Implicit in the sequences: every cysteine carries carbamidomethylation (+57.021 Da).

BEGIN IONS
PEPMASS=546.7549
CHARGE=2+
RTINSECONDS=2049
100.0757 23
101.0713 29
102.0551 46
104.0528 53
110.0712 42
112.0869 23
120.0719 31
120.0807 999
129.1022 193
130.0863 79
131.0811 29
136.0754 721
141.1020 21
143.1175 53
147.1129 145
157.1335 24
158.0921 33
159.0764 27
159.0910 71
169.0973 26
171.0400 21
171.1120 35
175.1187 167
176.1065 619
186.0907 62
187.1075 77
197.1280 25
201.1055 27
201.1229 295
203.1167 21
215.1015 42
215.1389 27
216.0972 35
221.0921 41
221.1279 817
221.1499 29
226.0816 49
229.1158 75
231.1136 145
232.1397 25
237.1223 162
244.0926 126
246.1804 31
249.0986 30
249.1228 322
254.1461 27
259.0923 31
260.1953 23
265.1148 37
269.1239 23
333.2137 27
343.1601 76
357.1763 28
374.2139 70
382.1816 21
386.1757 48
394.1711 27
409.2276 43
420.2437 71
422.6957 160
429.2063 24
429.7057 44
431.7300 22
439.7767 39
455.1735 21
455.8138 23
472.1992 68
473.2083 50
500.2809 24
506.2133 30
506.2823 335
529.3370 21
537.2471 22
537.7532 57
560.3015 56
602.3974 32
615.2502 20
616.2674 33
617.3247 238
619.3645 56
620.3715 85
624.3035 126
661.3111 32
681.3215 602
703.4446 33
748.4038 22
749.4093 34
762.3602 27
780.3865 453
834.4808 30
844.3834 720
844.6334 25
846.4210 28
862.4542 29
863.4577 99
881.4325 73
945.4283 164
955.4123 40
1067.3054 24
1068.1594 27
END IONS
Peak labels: 147.1129 (y1 +K), 246.1804 (y2 +V), 333.2137 (y3 +S), 420.2437 (y4 +S), 624.3035 (y6 +GM(ox)), 681.3215 (y7 +G), 844.3834 (y8 +Y), 422.6957 (y8^2), 945.4283 (y9 +T), 249.1228 (b2 +FT), 129.1022 (y1-H2O), 130.0863 (y1-NH3), 560.3015 (y6-CH4SO), 617.3247 (y7-CH4SO), 780.3865 (y8-CH4SO), 881.4325 (y9-CH4SO), 231.1136 (b2-H2O), 394.1711 (b3-H2O), 221.1279 (a2), 537.7532 (parent-H2O^2), 169.0973 (int SV-H2O), 187.1075 (int SV), 221.0921 (int YG), 104.0528 (immonium M), 120.0807 (immonium F), 136.0754 (immonium Y)
Top hit: FTYGGM(ox)SSVK (almost certain)
Elemental formula: C48H73N11O16S | Monoisotopic mass: 1091.4957 Da | Precursor error: -0.5 ppm | Intensity explained: 61% | Backbone bonds with an ion: 8 of 9 | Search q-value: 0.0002 | Source protein: Plastid lipid-associated protein/fibrillin conserved domain-containing protein (AXG93_2265s1010, A0A176WCU1) | Residues: 256-265

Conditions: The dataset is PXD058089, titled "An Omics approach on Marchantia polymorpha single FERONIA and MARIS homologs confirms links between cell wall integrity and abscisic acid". Species: Marchantia polymorpha. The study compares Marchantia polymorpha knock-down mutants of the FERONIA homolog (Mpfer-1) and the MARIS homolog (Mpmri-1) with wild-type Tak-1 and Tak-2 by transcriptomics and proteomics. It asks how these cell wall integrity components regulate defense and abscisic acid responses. Experimental condition: run type: fraction series; material: thallus with rhizoids; pooled conditions: Tak-1, Tak-2, Mpfer-1, Mpmri-1; extract: strong cation exchange fractionation; fraction: SCX fraction 7. Proteolytic enzyme: trypsin. Which instrument and fragmentation? Q Exactive Plus and HCD.